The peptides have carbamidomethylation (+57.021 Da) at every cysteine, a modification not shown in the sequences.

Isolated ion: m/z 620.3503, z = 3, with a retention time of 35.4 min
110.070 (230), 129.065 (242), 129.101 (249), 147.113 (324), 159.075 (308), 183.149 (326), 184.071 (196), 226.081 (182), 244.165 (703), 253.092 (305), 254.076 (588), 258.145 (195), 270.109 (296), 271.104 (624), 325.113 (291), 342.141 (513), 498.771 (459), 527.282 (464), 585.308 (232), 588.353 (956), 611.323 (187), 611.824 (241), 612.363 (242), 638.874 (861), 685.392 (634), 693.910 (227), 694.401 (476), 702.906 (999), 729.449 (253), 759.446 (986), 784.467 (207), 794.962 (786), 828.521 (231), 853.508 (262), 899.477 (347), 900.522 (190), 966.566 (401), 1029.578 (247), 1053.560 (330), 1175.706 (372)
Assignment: (ac)-NNALQTPLHVAARNGLK, 0.90
Calculated monoisotopic mass: 1858.0173 Da
Share of listed intensity explained: 59%
Bonds covered: 8 of 16
Protein match: Serine/threonine-protein phosphatase 6 regulatory ankyrin repeat subunit B (ANKRD44, Q8N8A2)
Position in protein: 939-955
Organism: Homo sapiens
Neutral mass: 1858.029 Da
Residues whose order the peaks leave open: N1-N2, P7-H9, A11-L16
Peak labels:
702.91 y13²⁺
759.45 y14²⁺
588.35 y11²⁺
638.87 y12²⁺
794.96 y15²⁺
271.10 b2
254.08 b2-NH3
342.14 b3
694.40 y13-NH3²⁺
1175.71 y11
147.11 y1
253.09 b2-H2O
325.11 b3-NH3
729.45 y7
129.10 y1-H2O
129.07 a1
828.52 y8
110.07 H immonium
693.91 y13-H2O²⁺

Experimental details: Sample species: Homo sapiens. The protein sample was treated with trypsin for digestion. The technique used to fragment the peptides was HCD.